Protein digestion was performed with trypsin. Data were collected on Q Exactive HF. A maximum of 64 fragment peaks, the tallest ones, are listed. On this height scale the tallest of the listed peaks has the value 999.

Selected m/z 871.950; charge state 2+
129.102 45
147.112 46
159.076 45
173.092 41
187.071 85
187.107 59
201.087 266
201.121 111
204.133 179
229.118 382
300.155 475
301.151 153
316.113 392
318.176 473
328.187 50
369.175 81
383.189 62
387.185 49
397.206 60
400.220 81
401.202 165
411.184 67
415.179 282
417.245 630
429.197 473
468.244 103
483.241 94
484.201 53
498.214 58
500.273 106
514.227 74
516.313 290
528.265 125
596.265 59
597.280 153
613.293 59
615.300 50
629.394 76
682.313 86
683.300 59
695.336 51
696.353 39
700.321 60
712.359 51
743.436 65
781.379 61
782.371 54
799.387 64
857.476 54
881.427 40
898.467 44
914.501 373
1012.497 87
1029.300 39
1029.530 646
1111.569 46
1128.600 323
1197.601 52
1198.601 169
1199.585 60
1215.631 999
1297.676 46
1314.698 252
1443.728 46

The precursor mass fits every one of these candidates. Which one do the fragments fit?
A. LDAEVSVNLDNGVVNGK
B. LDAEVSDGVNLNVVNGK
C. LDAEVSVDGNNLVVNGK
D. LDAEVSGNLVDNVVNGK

Choice C, LDAEVSVDGNNLVVNGK.

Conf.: 99%
Fragment matches:
y1: 147.112
y2: 204.133
y3: 318.176
y4: 417.245
y5: 516.313
y6: 629.394
y7: 743.436
y8: 857.476
y9: 914.501
y10: 1029.530
y11: 1128.600
y12: 1215.631
y13: 1314.698
y14: 1443.728
b2: 229.118
b3: 300.155
b4: 429.197
b5: 528.265
b6: 615.300
y1-H2O: 129.102
y2-NH3: 187.107
y3-NH3: 301.151
y4-NH3: 400.220
y10-NH3: 1012.497
y11-NH3: 1111.569
y12-NH3: 1198.601
y13-NH3: 1297.676
b4-H2O: 411.184
b7-H2O: 696.353
a2: 201.121
a4: 401.202
a5: 500.273
internal DA-CO: 159.076
internal AE-CO: 173.092
internal DA: 187.071
internal AE: 201.087
internal DAE: 316.113
internal AEVS: 387.185
internal DAEV: 415.179